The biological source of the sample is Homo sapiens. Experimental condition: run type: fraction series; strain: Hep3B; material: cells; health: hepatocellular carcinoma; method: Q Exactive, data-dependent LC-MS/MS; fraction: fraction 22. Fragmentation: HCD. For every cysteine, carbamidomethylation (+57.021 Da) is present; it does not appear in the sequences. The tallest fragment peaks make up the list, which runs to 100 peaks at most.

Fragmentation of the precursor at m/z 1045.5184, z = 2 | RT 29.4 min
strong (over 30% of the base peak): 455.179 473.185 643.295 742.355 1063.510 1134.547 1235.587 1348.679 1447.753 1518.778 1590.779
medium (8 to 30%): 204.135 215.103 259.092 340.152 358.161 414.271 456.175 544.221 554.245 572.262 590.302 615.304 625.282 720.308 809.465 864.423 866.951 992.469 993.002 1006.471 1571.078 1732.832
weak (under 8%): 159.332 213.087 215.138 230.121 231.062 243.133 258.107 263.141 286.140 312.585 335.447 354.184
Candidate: EEVDVAVITAAECLKEEGK (confidence 0.99)
Modifications: only the fixed ones
Elemental formula: C88H148N22O34S
Calculated mass: 2089.0249 Da
Intensity explained: 77%
Bonds covered: 11 of 18
Organism: Homo sapiens
What each peak is:
ion	m/z
y12	1348.679
y11	1235.587
y14	1518.778
b6	643.295
y13	1447.753
b4-H2O	455.179
b4	473.185
y9	1063.510
y10	1134.547
b7	742.355
b2	259.092
b6-H2O	625.282
b5-H2O	554.245
y8	992.469
b3	358.161
y2	204.135
b5	572.262
b3-H2O	340.152
int(VD)	215.103
y16(2+)	866.951
int(IT)	215.138
int(DVA)	286.140